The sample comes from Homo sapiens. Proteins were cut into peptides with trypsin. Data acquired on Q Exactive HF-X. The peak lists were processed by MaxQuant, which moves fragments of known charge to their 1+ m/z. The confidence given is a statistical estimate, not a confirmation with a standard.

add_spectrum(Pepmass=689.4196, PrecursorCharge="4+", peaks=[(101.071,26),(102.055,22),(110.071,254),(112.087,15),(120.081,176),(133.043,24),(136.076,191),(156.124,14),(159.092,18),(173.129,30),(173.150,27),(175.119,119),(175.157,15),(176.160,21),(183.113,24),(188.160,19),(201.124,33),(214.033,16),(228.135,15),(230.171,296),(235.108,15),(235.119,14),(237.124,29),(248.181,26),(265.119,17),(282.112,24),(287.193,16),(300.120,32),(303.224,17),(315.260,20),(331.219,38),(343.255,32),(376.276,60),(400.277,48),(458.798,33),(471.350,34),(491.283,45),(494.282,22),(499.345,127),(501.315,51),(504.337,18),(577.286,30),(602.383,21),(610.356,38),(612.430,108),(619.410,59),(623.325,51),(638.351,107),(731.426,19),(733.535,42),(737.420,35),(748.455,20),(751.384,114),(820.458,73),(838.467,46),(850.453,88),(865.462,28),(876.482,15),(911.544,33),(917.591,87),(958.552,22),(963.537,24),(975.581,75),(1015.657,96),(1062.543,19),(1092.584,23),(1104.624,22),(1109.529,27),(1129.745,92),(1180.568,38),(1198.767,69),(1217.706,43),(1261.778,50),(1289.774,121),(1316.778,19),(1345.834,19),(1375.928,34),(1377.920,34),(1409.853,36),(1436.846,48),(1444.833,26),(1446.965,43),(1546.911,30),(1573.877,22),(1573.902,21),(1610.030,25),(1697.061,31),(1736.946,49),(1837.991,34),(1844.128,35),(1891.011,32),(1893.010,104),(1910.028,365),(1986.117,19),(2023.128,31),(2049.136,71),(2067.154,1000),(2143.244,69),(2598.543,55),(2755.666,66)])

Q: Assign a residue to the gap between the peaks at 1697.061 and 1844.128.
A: The gap comes to 147.067. The residue that fits is phenylalanine (F), residue mass 147.068.

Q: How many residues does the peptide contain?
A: Residue count: 17.

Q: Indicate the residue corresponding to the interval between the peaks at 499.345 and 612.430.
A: Delta = 113.085; match: leucine or isoleucine (L/I) (residue mass 113.084).

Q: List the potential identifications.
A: [TMT6plex]-LGVIPSDFSYAGLK[TMT6plex]DK[TMT6plex]K[TMT6plex]
P(correct): 99%
Alternatives: nothing close

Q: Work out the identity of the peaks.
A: 120.081 [immonium F], 136.076 [immonium Y], 230.171 [cleaved tag], 315.260 [a1+], 343.255 [b1+], 376.276 [y1+], 400.277 [b2+], 471.350 [a3+], 499.345 [b3+], 612.430 [b4+], 733.535 [y2+], 911.544 [b7+], 1375.928 [y6+], 1446.965 [y7+], 1610.030 [y8+], 1697.061 [y9+], 1844.128 [y10+], 2143.244 [y13+]

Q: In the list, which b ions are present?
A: b1, b2, b3, b4 and b7.